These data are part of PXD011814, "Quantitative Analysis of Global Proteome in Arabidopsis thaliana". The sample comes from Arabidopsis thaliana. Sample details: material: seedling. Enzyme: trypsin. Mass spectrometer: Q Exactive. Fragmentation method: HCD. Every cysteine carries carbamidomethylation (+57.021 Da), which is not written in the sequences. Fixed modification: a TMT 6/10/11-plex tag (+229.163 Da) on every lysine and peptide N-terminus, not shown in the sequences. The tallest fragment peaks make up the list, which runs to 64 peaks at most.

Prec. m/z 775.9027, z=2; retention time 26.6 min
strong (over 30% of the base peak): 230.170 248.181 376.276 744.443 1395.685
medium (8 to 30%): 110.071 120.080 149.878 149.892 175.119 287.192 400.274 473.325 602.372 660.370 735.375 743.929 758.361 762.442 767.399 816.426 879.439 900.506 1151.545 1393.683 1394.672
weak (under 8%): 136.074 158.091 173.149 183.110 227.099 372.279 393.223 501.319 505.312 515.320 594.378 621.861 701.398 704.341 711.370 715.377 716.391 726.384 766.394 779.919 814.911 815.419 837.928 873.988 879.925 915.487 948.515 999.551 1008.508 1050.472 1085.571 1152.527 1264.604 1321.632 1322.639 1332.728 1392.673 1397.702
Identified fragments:
- imm(F), 120.080
- y_1-NH3, 158.091
- y_1, 175.119
- tag ion, 230.170
- b_1, 287.192
- a_2, 372.279
- y_3, 393.223
- b_2, 400.274
- a_3, 473.325
- b_3, 501.319
- b_5, 701.398
- y_6, 735.375
- precursor-NH3^2, 767.399
- b_6, 816.426
- b_7, 915.487
- y_9, 1050.472
- y_10, 1151.545
- y_11, 1264.604
Interpretation: GLTAEDVNEAFR
Estimated probability: 99%
Modified residues: only the fixed ones
Mass error: -2.0 ppm
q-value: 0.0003
Precursor neutral mass: 1549.791 Da